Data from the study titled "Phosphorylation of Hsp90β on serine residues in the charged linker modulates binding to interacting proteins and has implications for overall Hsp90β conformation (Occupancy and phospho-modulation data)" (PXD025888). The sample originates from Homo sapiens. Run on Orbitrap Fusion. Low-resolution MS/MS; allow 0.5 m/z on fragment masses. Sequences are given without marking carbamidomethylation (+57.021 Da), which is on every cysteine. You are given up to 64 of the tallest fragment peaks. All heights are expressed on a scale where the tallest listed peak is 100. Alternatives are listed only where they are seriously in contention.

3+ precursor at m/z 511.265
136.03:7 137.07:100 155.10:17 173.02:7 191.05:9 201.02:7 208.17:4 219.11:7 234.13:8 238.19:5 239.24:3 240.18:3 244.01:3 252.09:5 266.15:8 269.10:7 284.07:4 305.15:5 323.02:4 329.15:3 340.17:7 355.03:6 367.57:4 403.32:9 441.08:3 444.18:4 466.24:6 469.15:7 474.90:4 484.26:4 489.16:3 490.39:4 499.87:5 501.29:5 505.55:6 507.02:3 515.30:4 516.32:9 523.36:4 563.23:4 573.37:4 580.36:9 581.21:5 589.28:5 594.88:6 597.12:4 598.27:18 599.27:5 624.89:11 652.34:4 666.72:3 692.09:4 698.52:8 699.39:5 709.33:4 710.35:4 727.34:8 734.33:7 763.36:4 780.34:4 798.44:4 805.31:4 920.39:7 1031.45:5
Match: K(+8.01)FAEQDAK(+8.01)EEANK(+8.01)
Probability correct: 99%
Next best: none in contention
Theoretical neutral mass: 1530.7740 Da; Explained intensity: 57%; Cleavages seen: 12 of 12; Protein: Peptidyl-prolyl cis-trans isomerase FKBP5 (FKBP5, Q13451); Protein's organism: Homo sapiens
Ion assignments:
- y1 +K(+8.01), 155.10
- y2 +N, 269.10
- y3 +A, 340.17
- y4 +E, 469.15
- y5 +E, 598.27
- y6 +K(+8.01), 734.33
- y7 +A, 805.31
- y7++, 403.32
- y8 +D, 920.39
- y10++ +EQ, 589.28
- y11++ +A, 624.89
- y12++ +F, 698.52
- b2 +K(+8.01)F, 284.07
- b4 +AE, 484.26
- b6 +QD, 727.34
- b7 +A, 798.44
- y1-H2O, 137.07
- y2-NH3, 252.09
- b2-H2O, 266.15
- b4-H2O, 466.24
- b7-H2O, 780.34
- y10-H2O++ or y5-H2O, 580.36
- y5 isotope, 599.27